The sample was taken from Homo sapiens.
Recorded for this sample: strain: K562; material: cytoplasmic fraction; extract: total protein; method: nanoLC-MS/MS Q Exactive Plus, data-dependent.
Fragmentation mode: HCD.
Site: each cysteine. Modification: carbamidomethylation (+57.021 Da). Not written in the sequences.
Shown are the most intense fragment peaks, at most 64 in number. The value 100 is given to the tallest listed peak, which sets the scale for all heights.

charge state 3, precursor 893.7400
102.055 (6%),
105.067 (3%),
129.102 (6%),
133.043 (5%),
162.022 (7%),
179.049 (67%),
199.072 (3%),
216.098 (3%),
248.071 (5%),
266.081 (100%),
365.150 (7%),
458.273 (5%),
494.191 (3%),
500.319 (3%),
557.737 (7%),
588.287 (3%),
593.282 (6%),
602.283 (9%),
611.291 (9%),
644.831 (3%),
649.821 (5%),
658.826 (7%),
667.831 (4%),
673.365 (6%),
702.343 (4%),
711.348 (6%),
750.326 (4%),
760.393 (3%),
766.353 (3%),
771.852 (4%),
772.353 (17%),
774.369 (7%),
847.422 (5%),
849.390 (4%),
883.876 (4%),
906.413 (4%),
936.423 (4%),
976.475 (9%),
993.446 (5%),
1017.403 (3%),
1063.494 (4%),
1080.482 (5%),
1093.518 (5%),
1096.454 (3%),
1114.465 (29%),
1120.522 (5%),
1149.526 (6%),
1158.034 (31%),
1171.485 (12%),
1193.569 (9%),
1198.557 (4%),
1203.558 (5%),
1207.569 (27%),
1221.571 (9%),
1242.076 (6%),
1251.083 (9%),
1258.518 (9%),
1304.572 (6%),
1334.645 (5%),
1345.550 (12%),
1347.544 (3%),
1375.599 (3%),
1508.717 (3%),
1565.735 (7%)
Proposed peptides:
1. SRTLSQSSESGTLSSGPPGHTMEVSC	high
Elemental formula: C106H175N33O44S2
Precursor mass error: +2.6 ppm
Explained intensity: 82%
Source protein: Protein NDRG2 (NDRG2, Q9UN36)
Order not shown by the fragments: S1-L4, S5-Q6, P18-M22
Fragment ions: 102.055 [imm. E]; 133.043 [imm. C(cam)]; 179.049 [y1]; 216.098 [int. SQ]; 248.071 [y2-H2O]; 266.081 [y2]; 365.150 [y3]; 458.273 [b4]; 494.191 [y4]; 557.737 [y10^2+]; 602.283 [b12-H2O^2+]; 611.291 [b12^2+]; 658.826 [b13-H2O^2+]; 667.831 [b13^2+]; 673.365 [b6]; 702.343 [b14-H2O^2+]; 711.348 [b14^2+]; 760.393 [b7]; 774.369 [b16-H2O^2+]; 847.422 [b8]; 976.475 [b9]; 1017.403 [y9]; 1063.494 [b10]; 1093.518 [b22^2+]; 1096.454 [y10-H2O]; 1114.465 [y10]; 1120.522 [b11]; 1149.526 [b23-NH3^2+]; 1158.034 [b23^2+]; 1171.485 [y11]; 1193.569 [a12]; 1198.557 [b24-H2O^2+]; 1203.558 [b12-H2O]; 1207.569 [b24^2+]; 1221.571 [b12]; 1242.076 [b25-H2O^2+]; 1251.083 [b25^2+]; 1258.518 [y12]; 1334.645 [b13]; 1345.550 [y13]; 1508.717 [b15]; 1565.735 [b16]